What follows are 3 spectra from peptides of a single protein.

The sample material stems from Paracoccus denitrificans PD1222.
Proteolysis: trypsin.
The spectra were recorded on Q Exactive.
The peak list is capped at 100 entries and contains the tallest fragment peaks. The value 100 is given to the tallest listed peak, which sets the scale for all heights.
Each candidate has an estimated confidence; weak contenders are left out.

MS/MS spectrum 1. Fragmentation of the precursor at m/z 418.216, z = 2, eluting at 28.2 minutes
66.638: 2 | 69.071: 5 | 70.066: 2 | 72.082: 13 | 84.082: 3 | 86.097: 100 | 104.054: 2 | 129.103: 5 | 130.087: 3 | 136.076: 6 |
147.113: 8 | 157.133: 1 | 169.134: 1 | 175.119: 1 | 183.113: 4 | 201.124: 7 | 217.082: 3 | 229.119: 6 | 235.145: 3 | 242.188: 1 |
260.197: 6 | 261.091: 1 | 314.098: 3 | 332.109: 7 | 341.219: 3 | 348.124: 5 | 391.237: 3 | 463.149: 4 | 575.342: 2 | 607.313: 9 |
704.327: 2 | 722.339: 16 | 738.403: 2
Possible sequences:
* IDSEMLK, 0.99
Ion assignments:
m/z 84.082: imm. K-NH3
m/z 86.097: imm. L/I
m/z 104.054: imm. M
m/z 129.103: y1-H2O
m/z 130.087: y1-NH3
m/z 147.113: y1
m/z 201.124: a2
m/z 217.082: internal SE
m/z 229.119: b2
m/z 242.188: y2-H2O
m/z 260.197: y2
m/z 261.091: internal EM
m/z 314.098: internal DSE-H2O
m/z 332.109: internal DSE
m/z 348.124: internal SEM
m/z 391.237: y3
m/z 463.149: internal DSEM
m/z 607.313: y5
m/z 704.327: y6-H2O
m/z 722.339: y6

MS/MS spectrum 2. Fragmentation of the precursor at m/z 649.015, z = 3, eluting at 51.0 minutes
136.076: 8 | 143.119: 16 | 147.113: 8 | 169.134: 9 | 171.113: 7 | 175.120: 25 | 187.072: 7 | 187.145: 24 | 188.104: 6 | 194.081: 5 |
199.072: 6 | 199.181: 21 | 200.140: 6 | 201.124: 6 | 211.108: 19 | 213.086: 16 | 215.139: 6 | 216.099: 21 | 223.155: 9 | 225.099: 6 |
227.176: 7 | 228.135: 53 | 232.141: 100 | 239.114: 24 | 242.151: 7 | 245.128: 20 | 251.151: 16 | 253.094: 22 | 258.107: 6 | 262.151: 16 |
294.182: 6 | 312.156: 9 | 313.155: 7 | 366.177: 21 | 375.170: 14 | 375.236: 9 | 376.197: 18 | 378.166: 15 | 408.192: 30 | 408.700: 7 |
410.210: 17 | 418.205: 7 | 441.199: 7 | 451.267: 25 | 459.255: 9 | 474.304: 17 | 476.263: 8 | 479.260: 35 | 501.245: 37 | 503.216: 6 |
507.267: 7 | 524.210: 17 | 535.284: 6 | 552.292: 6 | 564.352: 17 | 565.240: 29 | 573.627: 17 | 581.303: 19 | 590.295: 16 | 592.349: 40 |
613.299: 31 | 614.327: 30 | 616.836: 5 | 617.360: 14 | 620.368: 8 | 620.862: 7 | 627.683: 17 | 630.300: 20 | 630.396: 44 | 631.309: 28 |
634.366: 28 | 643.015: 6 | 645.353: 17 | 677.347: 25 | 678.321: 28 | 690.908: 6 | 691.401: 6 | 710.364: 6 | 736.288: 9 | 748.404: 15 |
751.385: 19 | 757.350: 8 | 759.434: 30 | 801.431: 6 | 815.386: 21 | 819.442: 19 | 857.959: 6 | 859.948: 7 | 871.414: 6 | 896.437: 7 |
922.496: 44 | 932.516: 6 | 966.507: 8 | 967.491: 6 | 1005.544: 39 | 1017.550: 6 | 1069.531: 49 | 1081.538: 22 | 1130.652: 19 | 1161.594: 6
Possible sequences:
* LLDHIKPDVVHIM[Oxidation]ADGR, 0.99
Ion assignments:
m/z 175.120: y1
m/z 199.181: a2
m/z 227.176: b2
m/z 232.141: y2
m/z 312.156: internal PDV
m/z 366.177: internal LDH
m/z 376.197: y7-CH4SO^2
m/z 408.192: y7^2
m/z 418.205: y4
m/z 451.267: a4
m/z 479.260: b4
m/z 501.245: y5-CH4SO
m/z 507.267: y9^2
m/z 535.284: y14^3
m/z 564.352: a5
m/z 565.240: y5
m/z 573.627: y15^3
m/z 581.303: y11-CH4SO^2
m/z 592.349: b5
m/z 613.299: y11^2
m/z 614.327: y6-CH4SO
m/z 627.683: parent-CH4SO^3
m/z 634.366: b11^2
m/z 643.015: parent-H2O^3
m/z 645.353: y12-CH4SO^2
m/z 677.347: y12^2
m/z 678.321: y6
m/z 690.908: b12^2
m/z 751.385: y7-CH4SO
m/z 815.386: y7
m/z 859.948: y15^2
m/z 896.437: y8-H2O
m/z 932.516: b8
m/z 1130.652: b10
Likely interfering peptide: NTDFAMGQVSVK, charge 2, m/z 648.81; its peaks: y1 147.113, b2 216.099, y6 617.360, y7 748.404, y8 819.442, y9 966.507, y10 1081.538

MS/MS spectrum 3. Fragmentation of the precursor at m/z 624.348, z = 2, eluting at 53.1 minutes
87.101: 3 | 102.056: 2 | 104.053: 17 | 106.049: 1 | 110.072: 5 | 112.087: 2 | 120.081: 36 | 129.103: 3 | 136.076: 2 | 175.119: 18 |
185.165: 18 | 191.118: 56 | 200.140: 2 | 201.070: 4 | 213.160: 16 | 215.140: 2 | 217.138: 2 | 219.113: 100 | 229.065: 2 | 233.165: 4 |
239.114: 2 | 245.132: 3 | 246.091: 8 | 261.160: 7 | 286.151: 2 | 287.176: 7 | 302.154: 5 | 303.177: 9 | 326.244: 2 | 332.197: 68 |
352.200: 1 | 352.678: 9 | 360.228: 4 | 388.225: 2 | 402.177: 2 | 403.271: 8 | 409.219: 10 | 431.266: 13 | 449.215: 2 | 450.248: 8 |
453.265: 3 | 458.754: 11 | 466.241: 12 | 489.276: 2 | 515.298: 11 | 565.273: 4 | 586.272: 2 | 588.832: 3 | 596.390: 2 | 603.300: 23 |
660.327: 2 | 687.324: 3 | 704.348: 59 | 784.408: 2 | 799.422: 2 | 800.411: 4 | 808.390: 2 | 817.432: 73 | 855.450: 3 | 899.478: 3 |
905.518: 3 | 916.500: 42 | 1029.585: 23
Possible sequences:
* AFLVITHYQR, 0.99
Ion assignments:
m/z 110.072: imm. H
m/z 112.087: imm. R-NH3
m/z 120.081: imm. F
m/z 136.076: imm. Y
m/z 175.119: y1
m/z 185.165: internal LV-CO
m/z 191.118: a2
m/z 213.160: internal LV
m/z 215.140: internal IT
m/z 219.113: b2
m/z 233.165: internal FL-CO
m/z 239.114: internal TH
m/z 261.160: internal FL
m/z 286.151: y2-NH3
m/z 303.177: y2
m/z 326.244: internal LVI
m/z 332.197: b3
m/z 352.200: internal ITH
m/z 352.678: y5^2
m/z 360.228: internal FLV
m/z 402.177: internal THY
m/z 403.271: a4
m/z 409.219: y6^2
m/z 431.266: b4
m/z 449.215: y3-NH3
m/z 458.754: y7^2
m/z 466.241: y3
m/z 515.298: y8^2
m/z 586.272: y4-NH3
m/z 588.832: y9^2
m/z 603.300: y4
m/z 687.324: y5-NH3
m/z 704.348: y5
m/z 799.422: y6-H2O
m/z 800.411: y6-NH3
m/z 817.432: y6
m/z 899.478: y7-NH3
m/z 916.500: y7
m/z 1029.585: y8

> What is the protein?
FeS assembly ATPase SufC (Pden_3966, A1B938).

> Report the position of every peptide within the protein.
IDSEMLK (135-141), AFLVITHYQR (199-208), LLDHIKPDVVHIMADGR (209-225).

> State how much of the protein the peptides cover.
Of 251 residues, they cover 34 (14%).